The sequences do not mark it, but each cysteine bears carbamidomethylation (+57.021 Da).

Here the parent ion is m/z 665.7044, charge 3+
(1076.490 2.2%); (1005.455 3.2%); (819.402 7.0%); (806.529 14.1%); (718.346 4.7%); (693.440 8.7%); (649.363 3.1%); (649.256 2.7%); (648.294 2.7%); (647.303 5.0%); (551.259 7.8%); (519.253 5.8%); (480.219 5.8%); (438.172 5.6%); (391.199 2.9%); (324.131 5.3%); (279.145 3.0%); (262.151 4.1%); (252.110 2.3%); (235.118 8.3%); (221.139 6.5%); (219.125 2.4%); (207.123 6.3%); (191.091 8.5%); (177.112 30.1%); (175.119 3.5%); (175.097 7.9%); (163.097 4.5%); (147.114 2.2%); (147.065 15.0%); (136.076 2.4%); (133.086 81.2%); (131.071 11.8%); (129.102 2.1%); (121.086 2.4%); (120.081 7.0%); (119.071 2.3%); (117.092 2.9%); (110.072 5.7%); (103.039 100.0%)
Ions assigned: 175.119 [y_1 +R]; 262.151 [y_2 +S]; 391.199 [y_3 +E]; 519.253 [y_5 +GA]; 647.303 [y_6 +Q]; 718.346 [y_7 +A]; 819.402 [y_8 +T]; 1005.455 [y_10 +DA]; 1076.490 [y_11 +A]; 693.440 [b_7]; 806.529 [b_8 +L]
Top candidate: IARPAALLLADATAQGAESR 90%
PTMs: none
Formula: C85H147N27O28
Theoretical neutral mass: 1994.0909 Da
Precursor mass error: +0.2 ppm
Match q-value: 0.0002

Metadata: The proteins underwent trypsin digestion. MS instrument: Orbitrap Fusion. Where isotope peaks gave a fragment's charge, it was converted to its singly charged m/z.